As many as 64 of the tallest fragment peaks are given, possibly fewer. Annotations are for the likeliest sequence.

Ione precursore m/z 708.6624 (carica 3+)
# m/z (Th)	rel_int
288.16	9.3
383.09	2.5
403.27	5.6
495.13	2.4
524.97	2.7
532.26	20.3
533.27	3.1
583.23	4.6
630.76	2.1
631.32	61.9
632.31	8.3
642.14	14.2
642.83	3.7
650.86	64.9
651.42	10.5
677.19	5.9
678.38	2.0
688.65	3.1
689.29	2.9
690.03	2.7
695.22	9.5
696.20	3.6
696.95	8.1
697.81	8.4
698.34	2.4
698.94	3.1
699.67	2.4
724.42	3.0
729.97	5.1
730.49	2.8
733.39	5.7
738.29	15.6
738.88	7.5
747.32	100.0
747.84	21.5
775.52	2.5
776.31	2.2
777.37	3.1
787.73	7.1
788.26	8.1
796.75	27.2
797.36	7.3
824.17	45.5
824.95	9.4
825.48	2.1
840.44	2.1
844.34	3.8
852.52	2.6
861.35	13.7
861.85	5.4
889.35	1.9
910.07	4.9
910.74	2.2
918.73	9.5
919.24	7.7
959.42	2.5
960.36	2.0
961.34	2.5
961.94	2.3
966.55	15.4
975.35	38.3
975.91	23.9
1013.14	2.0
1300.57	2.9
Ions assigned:
- y_2 +IR, 288.16
- y_3 +D, 403.27
- y_4 +E, 532.26
- y_5 +V, 631.32
- y_6 +V, 730.49
- y_7 +N, 844.34
- y_8 +D, 959.42
- y_11 +PDE, 1300.57
- y_11(2+), 650.86
- b_4, 495.13
- b_6 +TV, 695.22
- b_7 +E, 824.17
- b_10(2+) +PDE, 583.23
- b_12(2+) +DN, 697.81
- b_13(2+) +V, 747.32
- b_14(2+) +V, 796.75
- b_15(2+) +E, 861.35
- b_16(2+) +D, 918.73
- b_17(2+) +I, 975.35
- b_6-H2O, 677.19
- b_13-H2O(2+), 738.29
- b_17-H2O(2+), 966.55
- b_14-NH3(2+) or b_14-H2O(2+), 788.26
- y_4+i, 533.27
- y_5+i, 632.31
- b_6-H2O+i, 678.38
- b_6+i, 696.20
- y_8+i, 960.36
Ranked matches:
- DHEITVEPDEDNVVEDIR: high
Modifications: none; Chemical formula: C88H138N24O37; Precursor error: -0.0 ppm; Matched intensity: 72%; Bonds covered: 11 of 17; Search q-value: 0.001; Protein: Peptidase M24 family protein (Homolog to Xaa-Prodipeptidase) (pepQ2, Q9HQC0); Protein positions: 126-143; Protein's organism: Halobacterium salinarum; Measured neutral mass: 2122.965 Da; Order taken from the database: D1-I4, T5-V6, P8-E10

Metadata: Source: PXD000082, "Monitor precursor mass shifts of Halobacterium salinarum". Species in the dataset: Halobacterium salinarum and Homo sapiens. Sample details: strain: NRC-1; material: gas vesicle-depleted cell lysate; medium: complex Halobacterium medium with trace metals (CM+). The protease used was trypsin. For these measurements the instrument was LTQ Orbitrap and fragmentation was done by CID. Fragment m/z values are accurate only to about 0.5.